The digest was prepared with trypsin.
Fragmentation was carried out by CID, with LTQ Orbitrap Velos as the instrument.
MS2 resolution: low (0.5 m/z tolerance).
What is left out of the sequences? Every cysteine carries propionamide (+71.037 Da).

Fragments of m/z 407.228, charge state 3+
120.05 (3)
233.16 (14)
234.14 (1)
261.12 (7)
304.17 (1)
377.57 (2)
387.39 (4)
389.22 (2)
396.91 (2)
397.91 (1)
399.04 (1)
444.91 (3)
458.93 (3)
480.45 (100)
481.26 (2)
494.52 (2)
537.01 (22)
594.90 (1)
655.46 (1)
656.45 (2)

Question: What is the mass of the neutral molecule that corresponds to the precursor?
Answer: Multiplying (m/z − 1.00728) by 3 gives a neutral mass of 1218.662 Da.

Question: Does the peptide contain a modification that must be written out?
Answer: No, none.

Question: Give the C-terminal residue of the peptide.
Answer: Arginine, R.

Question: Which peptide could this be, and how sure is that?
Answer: FLADIVKEER
How sure: 99%
Close rivals: nothing close

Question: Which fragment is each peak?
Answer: 233.16: a2, 261.12: b2, 387.39: y6 2+, 444.91: y7 2+, 458.93: b8 2+, 480.45: y8 2+, 537.01: y9 2+